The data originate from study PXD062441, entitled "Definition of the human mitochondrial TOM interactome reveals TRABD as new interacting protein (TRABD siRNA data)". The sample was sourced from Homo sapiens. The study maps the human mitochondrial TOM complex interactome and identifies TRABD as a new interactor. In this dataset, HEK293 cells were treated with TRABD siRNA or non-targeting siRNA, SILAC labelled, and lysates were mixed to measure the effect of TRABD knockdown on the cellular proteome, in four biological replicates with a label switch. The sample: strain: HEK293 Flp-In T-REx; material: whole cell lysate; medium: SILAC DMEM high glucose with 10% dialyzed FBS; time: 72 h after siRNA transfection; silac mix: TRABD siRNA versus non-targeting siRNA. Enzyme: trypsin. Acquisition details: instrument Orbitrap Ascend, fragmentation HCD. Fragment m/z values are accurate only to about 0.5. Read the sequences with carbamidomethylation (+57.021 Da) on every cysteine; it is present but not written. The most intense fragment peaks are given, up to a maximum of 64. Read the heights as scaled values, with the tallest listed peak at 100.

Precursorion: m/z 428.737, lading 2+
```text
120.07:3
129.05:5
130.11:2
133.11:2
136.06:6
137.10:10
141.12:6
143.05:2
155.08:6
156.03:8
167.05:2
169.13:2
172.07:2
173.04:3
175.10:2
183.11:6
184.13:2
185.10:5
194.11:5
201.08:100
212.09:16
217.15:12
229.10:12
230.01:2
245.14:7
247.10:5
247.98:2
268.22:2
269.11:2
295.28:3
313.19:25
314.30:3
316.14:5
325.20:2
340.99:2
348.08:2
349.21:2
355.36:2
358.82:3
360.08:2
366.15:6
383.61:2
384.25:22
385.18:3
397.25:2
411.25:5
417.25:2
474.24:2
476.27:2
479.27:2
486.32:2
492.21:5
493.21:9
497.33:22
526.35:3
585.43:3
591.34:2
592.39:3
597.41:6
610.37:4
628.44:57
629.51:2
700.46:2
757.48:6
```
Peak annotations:
| m/z | ion |
|---|---|
| 201.08 | a2 |
| 628.44 | y6 |
| 313.19 | y3 |
| 497.33 | y5 |
| 384.25 | y4 |
| 212.09 | y2 |
| 229.10 | b2 |
| 137.10 | y1-H2O |
| 366.15 | y4-H2O |
| 155.08 | y1 |
| 194.11 | y2-H2O |
| 610.37 | y6-H2O |
| 295.28 | y3-H2O |
| 385.18 | y4 M+1 |
| 526.35 | b5-H2O |
| 479.27 | y5-H2O |
| 629.51 | y6 M+1 |
Best match: DIMLATGK[+8.0142] (secure)
Modified residues: a heavy SILAC label on K8
Molecular formula: C30[13C]6H65N7[15N]2O12S
Intensity explained: 64%
Cleavages seen: 6 of 7
Taxon: Homo sapiens